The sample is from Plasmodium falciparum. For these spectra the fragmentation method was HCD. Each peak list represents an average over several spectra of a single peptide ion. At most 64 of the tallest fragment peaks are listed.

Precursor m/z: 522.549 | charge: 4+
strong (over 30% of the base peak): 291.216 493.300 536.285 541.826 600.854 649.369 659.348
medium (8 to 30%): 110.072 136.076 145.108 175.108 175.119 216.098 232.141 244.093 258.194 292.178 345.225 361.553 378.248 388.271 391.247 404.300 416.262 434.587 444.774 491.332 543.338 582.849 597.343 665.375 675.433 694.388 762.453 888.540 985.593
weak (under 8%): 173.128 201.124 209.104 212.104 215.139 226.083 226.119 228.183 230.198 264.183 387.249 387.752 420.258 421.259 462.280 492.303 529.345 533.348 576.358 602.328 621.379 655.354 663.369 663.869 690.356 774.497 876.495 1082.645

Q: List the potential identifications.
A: [iTRAQ4plex]-LYDLLNEPPNVVK[iTRAQ4plex]ER - 99%

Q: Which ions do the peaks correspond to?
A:
* 175.119 = y1
* 576.358 = y3
* 675.433 = y4
* 774.497 = y5
* 387.752 = y5(2+)
* 888.540 = y6
* 444.774 = y6(2+)
* 985.593 = y7
* 493.300 = y7(2+)
* 1082.645 = y8
* 541.826 = y8(2+)
* 361.553 = y8(3+)
* 663.369 = y10(2+)
* 258.194 = b1
* 421.259 = b2
* 536.285 = b3
* 649.369 = b4
* 762.453 = b5
* 876.495 = b6
* 597.343 = y9-H2O(2+)
* 230.198 = a1
* 621.379 = a4
* 212.104 = int. PN
* 216.098 = int. NE-CO
* 226.083 = int. NE-H2O
* 244.093 = int. NE
* 136.076 = Y immonium
* 145.108 = whole tag
* 663.869 = y10(2+) M+1

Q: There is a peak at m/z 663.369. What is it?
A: The signal at m/z 663.369 corresponds to y10(2+), namely the last 10 residues (NEPPNVVKER), charge 2+.